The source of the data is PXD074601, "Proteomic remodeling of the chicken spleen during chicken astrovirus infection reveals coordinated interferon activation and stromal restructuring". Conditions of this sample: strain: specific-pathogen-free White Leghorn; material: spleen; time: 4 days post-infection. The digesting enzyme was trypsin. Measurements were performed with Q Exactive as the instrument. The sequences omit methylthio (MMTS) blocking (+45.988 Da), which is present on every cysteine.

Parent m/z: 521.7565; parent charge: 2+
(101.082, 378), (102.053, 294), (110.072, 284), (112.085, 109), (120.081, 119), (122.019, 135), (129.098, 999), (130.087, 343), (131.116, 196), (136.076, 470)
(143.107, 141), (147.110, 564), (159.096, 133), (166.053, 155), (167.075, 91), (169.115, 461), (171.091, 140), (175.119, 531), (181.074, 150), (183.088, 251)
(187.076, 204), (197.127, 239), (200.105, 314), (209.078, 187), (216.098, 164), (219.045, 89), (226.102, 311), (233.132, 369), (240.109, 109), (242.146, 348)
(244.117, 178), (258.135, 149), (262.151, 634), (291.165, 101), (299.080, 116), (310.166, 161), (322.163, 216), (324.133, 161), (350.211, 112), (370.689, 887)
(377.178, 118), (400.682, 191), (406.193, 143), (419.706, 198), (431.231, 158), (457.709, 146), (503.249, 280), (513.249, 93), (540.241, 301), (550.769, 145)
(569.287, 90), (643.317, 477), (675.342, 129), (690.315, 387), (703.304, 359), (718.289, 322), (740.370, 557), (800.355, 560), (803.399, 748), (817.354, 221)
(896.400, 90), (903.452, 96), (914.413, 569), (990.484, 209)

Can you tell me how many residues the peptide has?
It has 9 residues.

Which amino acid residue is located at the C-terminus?
That is lysine (K).

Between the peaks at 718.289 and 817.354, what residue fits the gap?
Observed difference: 99.065. Matching residue: valine (V). Residue mass: 99.068.

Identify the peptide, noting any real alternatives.
KPVCGTTYK
Confidence: 0.99
Not ruled out: -

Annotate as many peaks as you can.
y1-NH3+ (130.087), Imm-Y (136.076), y1+ (147.110), y8++ (457.709), precursor-NH3++ (513.249), y5+ (569.287), y6+ (718.289), y7+ (817.354), b8+ (896.400), y8+ (914.413)

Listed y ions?
y1, y5, y6, y7 and y8.